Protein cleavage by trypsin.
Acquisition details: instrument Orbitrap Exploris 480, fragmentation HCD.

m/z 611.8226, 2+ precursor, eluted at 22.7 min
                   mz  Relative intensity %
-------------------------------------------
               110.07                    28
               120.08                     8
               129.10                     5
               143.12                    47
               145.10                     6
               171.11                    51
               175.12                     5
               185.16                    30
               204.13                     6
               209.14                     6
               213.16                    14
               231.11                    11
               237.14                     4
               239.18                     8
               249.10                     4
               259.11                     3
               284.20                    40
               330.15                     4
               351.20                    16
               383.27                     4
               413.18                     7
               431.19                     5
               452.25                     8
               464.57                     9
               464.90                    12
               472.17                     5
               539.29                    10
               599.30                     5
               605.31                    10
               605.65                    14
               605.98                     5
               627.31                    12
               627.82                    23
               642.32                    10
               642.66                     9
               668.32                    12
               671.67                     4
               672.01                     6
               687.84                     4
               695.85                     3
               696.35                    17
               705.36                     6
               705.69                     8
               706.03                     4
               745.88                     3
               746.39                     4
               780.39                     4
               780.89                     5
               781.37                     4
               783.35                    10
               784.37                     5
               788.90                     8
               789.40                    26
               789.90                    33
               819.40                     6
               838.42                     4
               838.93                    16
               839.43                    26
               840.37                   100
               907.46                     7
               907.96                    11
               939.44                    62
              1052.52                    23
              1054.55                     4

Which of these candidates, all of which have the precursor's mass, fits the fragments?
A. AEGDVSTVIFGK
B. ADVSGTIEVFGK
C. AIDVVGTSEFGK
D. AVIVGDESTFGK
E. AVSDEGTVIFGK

D

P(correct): 0.99
Identified fragments: y(8) = 840.37, y(9) = 939.44, b(2) = 171.11, a(2) = 143.12, b(3) = 284.20, int VI-CO = 185.16, y(10) = 1052.52, y(3) = 351.20, int VI = 213.16, y(6) = 668.32, y(5) = 539.29, y(7) = 783.35, y(4) = 452.25, immonium F = 120.08, y(2) = 204.13, y(1)-H2O = 129.10, b(4) = 383.27